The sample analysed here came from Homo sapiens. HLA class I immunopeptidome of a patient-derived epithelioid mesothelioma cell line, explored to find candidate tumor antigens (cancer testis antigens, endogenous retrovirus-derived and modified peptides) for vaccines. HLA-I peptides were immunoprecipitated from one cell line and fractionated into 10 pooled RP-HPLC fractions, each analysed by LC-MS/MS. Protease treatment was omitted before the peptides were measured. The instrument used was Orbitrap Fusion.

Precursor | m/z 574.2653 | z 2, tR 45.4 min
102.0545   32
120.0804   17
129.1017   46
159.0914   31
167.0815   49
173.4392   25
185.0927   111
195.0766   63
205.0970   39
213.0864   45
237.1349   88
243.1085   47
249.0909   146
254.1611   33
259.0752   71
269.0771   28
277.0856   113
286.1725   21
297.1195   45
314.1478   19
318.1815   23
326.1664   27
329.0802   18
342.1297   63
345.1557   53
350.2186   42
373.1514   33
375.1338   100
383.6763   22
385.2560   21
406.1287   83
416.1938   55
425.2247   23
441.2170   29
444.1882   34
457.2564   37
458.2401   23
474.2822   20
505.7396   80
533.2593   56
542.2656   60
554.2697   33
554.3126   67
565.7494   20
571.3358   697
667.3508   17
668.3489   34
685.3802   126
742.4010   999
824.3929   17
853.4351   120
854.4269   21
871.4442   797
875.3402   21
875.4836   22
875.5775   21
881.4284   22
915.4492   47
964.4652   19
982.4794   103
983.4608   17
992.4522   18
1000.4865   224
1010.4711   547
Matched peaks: 205.0970 y1 +W | 318.1815 y2 +L | 474.2822 y3 +R | 571.3358 y4 +P | 286.1725 y4++ | 685.3802 y5 +N | 742.4010 y6 +G | 871.4442 y7 +E | 1000.4865 y8 +E | 277.0856 b2 +M[Oxidation]E | 406.1287 b3 +E | 457.2564 y3-NH3 | 554.3126 y4-NH3 | 668.3489 y5-NH3 | 853.4351 y7-H2O | 982.4794 y8-H2O | 983.4608 y8-NH3 | 213.0864 b2-CH4SO | 259.0752 b2-H2O | 342.1297 b3-CH4SO | 249.0909 a2 | 542.2656 p-CH4SO++ | 565.7494 p-NH3++ | 254.1611 internal PR | 425.2247 internal GNPR | 102.0545 imm. E | 159.0914 imm. W
Ranking:
1. M[Oxidation]EEGNPRLW, very high, 99%
Mods: oxidation on M1
Formula: C49H74N14O16S
Calculated monoisotopic mass: 1146.5128 Da
Precursor error: +2.8 ppm
Explained intensity: 68%
Bond coverage: 8 of 8
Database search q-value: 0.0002
Protein match: Serine incorporator 3 (SERINC3, Q13530)
Position in protein: 194-202
Protein's organism: Homo sapiens
Measured neutral mass: 1146.516 Da
Order not fixed by the main ion series: none